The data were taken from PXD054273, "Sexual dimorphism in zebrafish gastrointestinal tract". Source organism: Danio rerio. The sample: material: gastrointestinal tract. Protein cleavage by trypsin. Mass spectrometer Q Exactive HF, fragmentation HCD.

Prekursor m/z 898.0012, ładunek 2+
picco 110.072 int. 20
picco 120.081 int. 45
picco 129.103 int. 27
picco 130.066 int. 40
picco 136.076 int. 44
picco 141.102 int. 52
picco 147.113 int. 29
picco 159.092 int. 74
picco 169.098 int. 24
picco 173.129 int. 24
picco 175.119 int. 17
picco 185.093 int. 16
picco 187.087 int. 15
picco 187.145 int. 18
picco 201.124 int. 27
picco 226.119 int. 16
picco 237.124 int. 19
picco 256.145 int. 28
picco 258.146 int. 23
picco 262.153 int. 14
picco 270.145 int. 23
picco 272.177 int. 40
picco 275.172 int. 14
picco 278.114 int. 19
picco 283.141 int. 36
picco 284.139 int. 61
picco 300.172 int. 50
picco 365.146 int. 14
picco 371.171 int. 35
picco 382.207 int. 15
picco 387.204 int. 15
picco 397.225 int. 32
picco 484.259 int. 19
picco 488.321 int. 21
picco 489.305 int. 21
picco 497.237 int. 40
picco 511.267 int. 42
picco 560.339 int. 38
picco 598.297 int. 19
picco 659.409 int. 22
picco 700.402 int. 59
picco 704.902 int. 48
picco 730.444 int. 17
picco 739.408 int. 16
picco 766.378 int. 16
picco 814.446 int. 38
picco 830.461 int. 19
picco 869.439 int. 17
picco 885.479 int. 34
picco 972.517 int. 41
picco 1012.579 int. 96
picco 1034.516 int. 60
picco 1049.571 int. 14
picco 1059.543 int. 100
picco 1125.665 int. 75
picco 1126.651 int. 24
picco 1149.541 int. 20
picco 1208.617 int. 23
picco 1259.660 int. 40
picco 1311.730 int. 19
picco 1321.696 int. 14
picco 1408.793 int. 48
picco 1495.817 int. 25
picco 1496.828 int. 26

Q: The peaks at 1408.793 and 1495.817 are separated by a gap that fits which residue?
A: It works out to 87.024, which fits serine (S) (residue mass 87.032).

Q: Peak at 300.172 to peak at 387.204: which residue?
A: Taking the difference yields 87.032, in agreement with serine (S), residue mass 87.032.

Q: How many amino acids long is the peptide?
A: It contains 16 residues.

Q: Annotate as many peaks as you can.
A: 129.103 -> y1-H2O, 147.113 -> y1, 159.092 -> imm W, 258.146 -> y2-NH3, 272.177 -> a2, 275.172 -> y2, 283.141 -> internal NPA, 300.172 -> b2, 371.171 -> internal WSP, 387.204 -> b3, 397.225 -> internal PWL, 484.259 -> b4, 489.305 -> y4, 511.267 -> internal PWLN, 560.339 -> y5, 659.409 -> y6, 704.902 -> y13++, 730.444 -> y7, 739.408 -> y14-H2O++, 1012.579 -> y10, 1125.665 -> y11, 1311.730 -> y12, 1408.793 -> y13, 1495.817 -> y14, 1496.828 -> y14 iso1

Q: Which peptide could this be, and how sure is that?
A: LWSPWLNPAAVATLQK
Conf.: high, 99%

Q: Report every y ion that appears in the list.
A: y1, y2, y4, y5, y6, y7, y10, y11, y12, y13 and y14.

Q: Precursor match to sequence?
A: Compared with the calculated m/z (897.9987), the error amounts to +2.8 ppm.

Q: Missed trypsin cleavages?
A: None present.